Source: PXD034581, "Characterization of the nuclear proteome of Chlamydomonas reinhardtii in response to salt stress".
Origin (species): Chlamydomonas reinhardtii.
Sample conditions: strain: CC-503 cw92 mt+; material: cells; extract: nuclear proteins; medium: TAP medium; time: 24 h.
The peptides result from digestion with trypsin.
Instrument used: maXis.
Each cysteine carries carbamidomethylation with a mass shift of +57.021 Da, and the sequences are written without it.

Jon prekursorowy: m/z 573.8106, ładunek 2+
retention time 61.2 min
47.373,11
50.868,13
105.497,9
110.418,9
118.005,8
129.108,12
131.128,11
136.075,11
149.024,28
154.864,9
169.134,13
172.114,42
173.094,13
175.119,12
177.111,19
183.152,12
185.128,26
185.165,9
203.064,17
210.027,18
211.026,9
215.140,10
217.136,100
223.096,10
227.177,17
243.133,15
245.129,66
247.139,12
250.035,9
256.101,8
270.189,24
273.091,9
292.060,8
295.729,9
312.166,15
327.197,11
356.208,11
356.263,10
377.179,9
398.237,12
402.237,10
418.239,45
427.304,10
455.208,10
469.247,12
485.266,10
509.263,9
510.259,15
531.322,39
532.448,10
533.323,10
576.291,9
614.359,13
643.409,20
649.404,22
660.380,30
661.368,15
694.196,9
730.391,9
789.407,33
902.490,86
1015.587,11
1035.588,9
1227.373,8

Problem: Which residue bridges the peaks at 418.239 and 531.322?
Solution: A residue mass of 113.084, that of leucine or isoleucine (L/I), matches the observed gap of 113.083.

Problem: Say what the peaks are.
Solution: y1 +R (175.12); y4 +AAT (418.24); y5 +L (531.32); y7 +EE (789.41); y8 +L (902.49); y9 +L (1015.59); b2 +ML (245.13); b4-18 (469.25); a2 (217.14)

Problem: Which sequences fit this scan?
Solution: {"MLLEELAATR": "near certain"}

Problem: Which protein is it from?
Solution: Peptidoglycan binding-like domain-containing protein (CHLRE_19g750397v5, A0A2K3CNC5), residues 86 to 95.

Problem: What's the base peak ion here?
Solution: m/z 217.136 = a2; the first 2 residues (ML), charge 1+, minus CO.